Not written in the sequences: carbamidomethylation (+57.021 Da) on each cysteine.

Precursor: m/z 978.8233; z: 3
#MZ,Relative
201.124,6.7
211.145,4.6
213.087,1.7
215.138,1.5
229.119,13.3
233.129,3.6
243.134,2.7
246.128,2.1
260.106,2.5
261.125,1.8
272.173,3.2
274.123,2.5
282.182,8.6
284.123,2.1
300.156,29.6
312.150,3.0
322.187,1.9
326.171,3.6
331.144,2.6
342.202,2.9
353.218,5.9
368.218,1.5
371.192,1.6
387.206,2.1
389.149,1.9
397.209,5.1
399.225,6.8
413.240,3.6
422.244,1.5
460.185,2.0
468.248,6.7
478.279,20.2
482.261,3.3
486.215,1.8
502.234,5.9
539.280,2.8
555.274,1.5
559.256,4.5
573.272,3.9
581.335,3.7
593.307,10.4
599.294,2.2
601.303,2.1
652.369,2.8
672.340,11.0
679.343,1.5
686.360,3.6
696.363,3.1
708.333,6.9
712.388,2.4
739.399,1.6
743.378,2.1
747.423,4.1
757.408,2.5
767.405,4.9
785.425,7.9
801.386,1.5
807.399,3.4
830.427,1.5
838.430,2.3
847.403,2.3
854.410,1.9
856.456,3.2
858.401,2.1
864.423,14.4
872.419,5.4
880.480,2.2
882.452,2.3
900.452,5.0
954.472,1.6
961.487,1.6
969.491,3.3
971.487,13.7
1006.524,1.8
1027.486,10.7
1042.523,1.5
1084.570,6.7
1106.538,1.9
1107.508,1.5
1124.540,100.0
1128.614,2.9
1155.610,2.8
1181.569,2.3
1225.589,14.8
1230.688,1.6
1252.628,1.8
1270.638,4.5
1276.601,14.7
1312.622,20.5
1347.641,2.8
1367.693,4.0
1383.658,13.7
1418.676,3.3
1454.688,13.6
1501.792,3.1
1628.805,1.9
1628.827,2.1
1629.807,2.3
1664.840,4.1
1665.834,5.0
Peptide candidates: {"DLAVCLLDALADPIAASTPYGVDDGVFR": "99%"}
Calculated mass: 2933.4481 Da; Precursor error: -0.0 ppm; Explained intensity: 75%; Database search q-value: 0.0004; Protein: Type II toxin-antitoxin system RelE/ParE family toxin (SRIMR7_23420, A0ABY3Z563); Protein positions: 25-52; Protein's organism: Streptomyces rimosus
Fragment matches: 1124.540 [y10] | 300.156 [b3] | 1312.622 [y12] | 478.279 [y4] | 1225.589 [y11] | 864.423 [y8] | 971.487 [b9] | 1383.658 [y13] | 1454.688 [y14] | 229.119 [b2] | 672.340 [b6] | 1027.486 [y9] | 593.307 [y5] | 282.182 [int. PIA] | 785.425 [b7] | 708.333 [y6] | 399.225 [b4] | 201.124 [a2] | 1084.570 [b10] | 353.218 [int. PIAA] | 502.234 [int. CLLD] | 397.209 [int. LADP] | 1665.834 [y16 13C] | 900.452 [b8] | 211.145 [int. PI] | 1270.638 [b12] | 559.256 [b5] | 1664.840 [y16] | 1367.693 [b13] | 413.240 [int. LLDA] | 233.129 [int. PY-CO] | 326.171 [int. DPI] | 807.399 [y7] | 342.202 [int. LLD] | 1155.610 [b11] | 331.144 [int. AVC] | 260.106 [int. VC] | 274.123 [int. CL] | 847.403 [y8-NH3] | 284.123 [int. ADP] | 387.206 [int. CLL] | 246.128 [int. CL-CO] | 1106.538 [y10-H2O] | 322.187 [y2] | 261.125 [int. PY] | 1252.628 [b12-H2O] | 213.087 [int. DP] | 371.192 [int. DALA] | 1107.508 [y10-NH3]

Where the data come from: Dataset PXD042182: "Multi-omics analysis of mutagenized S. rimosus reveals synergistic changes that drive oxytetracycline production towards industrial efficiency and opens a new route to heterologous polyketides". The biological source of the sample is Streptomyces rimosus subsp. rimosus. Proteins were proteolysed with trypsin. Instrument used: Q Exactive HF. The software merged each recognised isotope cluster into one peak at charge 1.